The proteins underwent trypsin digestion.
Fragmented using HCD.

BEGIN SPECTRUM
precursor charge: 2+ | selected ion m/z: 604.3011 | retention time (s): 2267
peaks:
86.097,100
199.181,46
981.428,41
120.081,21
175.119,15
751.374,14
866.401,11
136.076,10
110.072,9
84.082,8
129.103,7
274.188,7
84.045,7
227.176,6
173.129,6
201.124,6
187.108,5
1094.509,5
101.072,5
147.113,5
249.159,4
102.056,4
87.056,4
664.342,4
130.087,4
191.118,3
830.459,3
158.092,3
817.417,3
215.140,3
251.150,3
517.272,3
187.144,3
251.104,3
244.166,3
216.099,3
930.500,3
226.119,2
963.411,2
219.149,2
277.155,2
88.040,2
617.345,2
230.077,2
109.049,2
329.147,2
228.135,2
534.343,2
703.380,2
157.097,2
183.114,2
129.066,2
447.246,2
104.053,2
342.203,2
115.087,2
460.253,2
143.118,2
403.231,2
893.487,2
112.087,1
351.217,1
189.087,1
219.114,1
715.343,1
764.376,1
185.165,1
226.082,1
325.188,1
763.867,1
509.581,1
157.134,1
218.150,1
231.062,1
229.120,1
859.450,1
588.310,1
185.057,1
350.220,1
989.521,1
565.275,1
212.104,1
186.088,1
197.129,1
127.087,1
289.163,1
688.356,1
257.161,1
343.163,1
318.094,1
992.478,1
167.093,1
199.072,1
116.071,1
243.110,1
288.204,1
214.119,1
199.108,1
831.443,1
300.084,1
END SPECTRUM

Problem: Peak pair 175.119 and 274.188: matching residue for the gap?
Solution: Taking the difference yields 99.069, in agreement with valine (V), residue mass 99.068.

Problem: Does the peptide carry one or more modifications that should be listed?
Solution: No, there is none to report.

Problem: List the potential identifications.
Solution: LIDDSFNEVR - near certain

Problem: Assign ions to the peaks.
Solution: 86.097 [immonium L/I]; 199.181 [a2]; 981.428 [y8]; 120.081 [immonium F]; 175.119 [y1]; 751.374 [y6]; 866.401 [y7]; 274.188 [y2]; 84.045 [immonium E-H2O]; 227.176 [b2]; 201.124 [internal ID-CO]; 1094.509 [y9]; 102.056 [immonium E]; 87.056 [immonium N]; 664.342 [y5]; 158.092 [y1-NH3]; 517.272 [y4]; 963.411 [y8-H2O]; 88.040 [immonium D]; 342.203 [b3]; 403.231 [y3]; 112.087 [immonium R-NH3]; 231.062 [internal DD]; 229.120 [internal ID]; 257.161 [y2-NH3]; 343.163 [internal NEV]; 318.094 [internal DDS]; 300.084 [internal DDS-H2O]

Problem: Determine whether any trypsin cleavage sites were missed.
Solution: No site was missed.

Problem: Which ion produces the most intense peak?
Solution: The peak at m/z 86.097 is immonium L/I: the immonium ion of leucine or isoleucine.